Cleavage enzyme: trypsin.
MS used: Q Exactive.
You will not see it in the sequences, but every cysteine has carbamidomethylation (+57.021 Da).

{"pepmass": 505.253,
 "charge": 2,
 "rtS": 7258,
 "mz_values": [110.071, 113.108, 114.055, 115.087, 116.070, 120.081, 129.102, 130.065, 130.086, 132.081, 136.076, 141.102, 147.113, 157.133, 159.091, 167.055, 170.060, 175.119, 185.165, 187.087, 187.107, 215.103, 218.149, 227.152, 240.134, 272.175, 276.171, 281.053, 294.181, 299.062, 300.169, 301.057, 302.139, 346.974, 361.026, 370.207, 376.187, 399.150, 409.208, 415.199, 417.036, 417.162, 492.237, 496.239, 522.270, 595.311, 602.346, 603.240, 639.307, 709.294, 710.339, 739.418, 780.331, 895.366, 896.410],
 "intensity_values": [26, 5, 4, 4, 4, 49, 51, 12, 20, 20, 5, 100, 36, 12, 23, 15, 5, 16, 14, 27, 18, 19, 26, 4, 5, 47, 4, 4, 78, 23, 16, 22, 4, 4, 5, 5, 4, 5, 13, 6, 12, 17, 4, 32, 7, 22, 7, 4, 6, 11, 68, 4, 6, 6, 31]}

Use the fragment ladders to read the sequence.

Neutral mass 1008.491 Da (precursor m/z 505.253, 2+).

y ladder, starting at 19.018 for water plus a proton, read from the C-terminus:
y1 147.113: +128.095 = K
y2 294.181: +147.068 = F
y3 409.208: +115.027 = D
y4 496.239: +87.031 = S
y5 595.311: +99.072 = V
y6 710.339: +115.028 = D
y7 896.410: +186.071 = W
Delta (MH+ - last y): 113.09 = L/I

b ladder, read from the N-terminal end, beginning with a proton (1.007):
b2 300.169: +299.162 = a mass that would fit L/I + W
b3 415.199: +115.030 = D

Calculated mass 1008.492 Da; matched peptide LWDVSDFK. Telling L from I takes more than these masses.

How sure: 99%
What each peak is: y1 = 147.113; y2 = 294.181; y3 = 409.208; y4 = 496.239; y5 = 595.311; y6 = 710.339; y7 = 896.410; b2 = 300.169; b3 = 415.199; y1-H2O = 129.102; y1-NH3 = 130.086; y2-H2O = 276.171; a2 = 272.175; int. VS = 187.107; int. DV = 215.103; int. DVSD = 417.162; imm F = 120.081; imm W = 159.091